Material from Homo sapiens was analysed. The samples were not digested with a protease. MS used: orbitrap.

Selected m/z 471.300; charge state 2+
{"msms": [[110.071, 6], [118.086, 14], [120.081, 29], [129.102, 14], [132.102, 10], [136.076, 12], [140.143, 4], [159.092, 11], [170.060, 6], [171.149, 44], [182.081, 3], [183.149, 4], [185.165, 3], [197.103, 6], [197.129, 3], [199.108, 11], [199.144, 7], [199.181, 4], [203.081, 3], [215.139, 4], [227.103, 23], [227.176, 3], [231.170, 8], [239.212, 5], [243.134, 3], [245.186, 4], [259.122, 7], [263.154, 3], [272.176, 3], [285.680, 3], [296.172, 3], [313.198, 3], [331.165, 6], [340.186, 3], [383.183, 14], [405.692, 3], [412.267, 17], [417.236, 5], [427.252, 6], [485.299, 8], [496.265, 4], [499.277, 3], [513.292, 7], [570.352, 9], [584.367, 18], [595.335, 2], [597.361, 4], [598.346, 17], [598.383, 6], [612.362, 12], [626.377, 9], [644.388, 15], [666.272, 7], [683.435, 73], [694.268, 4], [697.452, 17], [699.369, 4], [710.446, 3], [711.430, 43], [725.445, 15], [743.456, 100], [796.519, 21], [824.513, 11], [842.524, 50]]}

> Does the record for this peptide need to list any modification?
Modifications to report: none.

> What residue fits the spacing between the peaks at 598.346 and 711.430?
That is a gap of 113.084, so it matches leucine or isoleucine (L/I) (residue mass 113.084).

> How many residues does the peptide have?
It contains 8 residues.

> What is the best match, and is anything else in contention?
VVGRWLLV
Est. probability: 0.99

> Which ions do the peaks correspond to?
118.086 y1; 231.170 y2; 743.456 y6; 842.524 y7; 199.144 b2; 412.267 b4; 598.346 b5; 711.430 b6; 824.513 b7; 171.149 a2; 570.352 a5; 683.435 a6; 796.519 a7; 199.181 int LL-CO; 227.176 int LL; 313.198 int VGR; 499.277 int VGRW; 513.292 int GRWL; 159.092 imm(W)

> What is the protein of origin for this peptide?
Heme A synthase COX15 (COX15, Q7KZN9), residues 68 to 75.

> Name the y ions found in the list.
y1, y2, y6 and y7.